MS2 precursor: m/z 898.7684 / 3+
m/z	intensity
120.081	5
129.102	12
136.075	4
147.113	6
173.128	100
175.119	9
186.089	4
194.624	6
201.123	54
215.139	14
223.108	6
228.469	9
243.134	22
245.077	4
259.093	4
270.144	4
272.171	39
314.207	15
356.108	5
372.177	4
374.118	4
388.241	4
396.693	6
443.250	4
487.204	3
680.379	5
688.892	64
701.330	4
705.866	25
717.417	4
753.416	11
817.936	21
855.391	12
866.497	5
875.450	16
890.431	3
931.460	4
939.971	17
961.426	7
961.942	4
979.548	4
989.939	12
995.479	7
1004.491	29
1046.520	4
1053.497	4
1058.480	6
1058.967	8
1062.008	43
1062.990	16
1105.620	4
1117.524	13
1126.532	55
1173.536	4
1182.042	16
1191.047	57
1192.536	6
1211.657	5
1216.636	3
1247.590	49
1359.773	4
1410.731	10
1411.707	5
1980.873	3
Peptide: SILEEDEEDEEPPRVLLYHEPR, probability 99%
Mass error: +0.5 ppm; Matched intensity: 76%; Bond coverage: 13 of 21; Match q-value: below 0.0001; Taxon: Homo sapiens; Order not fixed by the main ion series: S1-I2, P12-L17, Y18-E20
Peak annotations: 136.075: immonium Y | 173.128: a(2) | 175.119: y(1) | 201.123: b(2) | 215.139: LE-CO internal | 243.134: LE internal | 245.077: ED internal | 259.093: EE internal | 272.171: y(2) | 314.207: b(3) | 356.108: EED-H2O internal | 372.177: LEE internal | 374.118: EED internal | 443.250: b(4) | 487.204: LEED internal | 680.379: y(11)-NH3 2+ | 688.892: y(11) 2+ | 701.330: y(5) | 753.416: y(12) 2+ | 817.936: y(13) 2+ | 875.450: y(14) 2+ | 931.460: y(15)-NH3 2+ | 939.971: y(15) 2+ | 995.479: y(16)-H2O 2+ | 1004.491: y(16) 2+ | 1053.497: y(17)-NH3 2+ | 1062.008: y(17) 2+ | 1117.524: y(18)-H2O 2+ | 1126.532: y(18) 2+ | 1182.042: y(19)-H2O 2+ | 1191.047: y(19) 2+ | 1247.590: y(20) 2+

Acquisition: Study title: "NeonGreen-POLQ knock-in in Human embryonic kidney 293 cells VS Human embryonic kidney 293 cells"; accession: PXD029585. Origin (species): Homo sapiens. Pull-down of endogenously NeonGreen-tagged DNA polymerase theta (Polθ) from nuclear extracts of HEK-293T knock-in cells to identify its binding partners, compared with the same beads incubated in extracts of untagged parental HEK cells. The study addresses how Polθ repairs DNA double-strand breaks in mitosis and interacts with homologous recombination proteins; three independent experiments were analysed. Sample conditions: strain: HEK-293T; material: nuclear extract; extract: mNeonGreen-Trap immunoprecipitation. Enzyme: trypsin. Fragmentation: HCD; instrument: Orbitrap Exploris 480.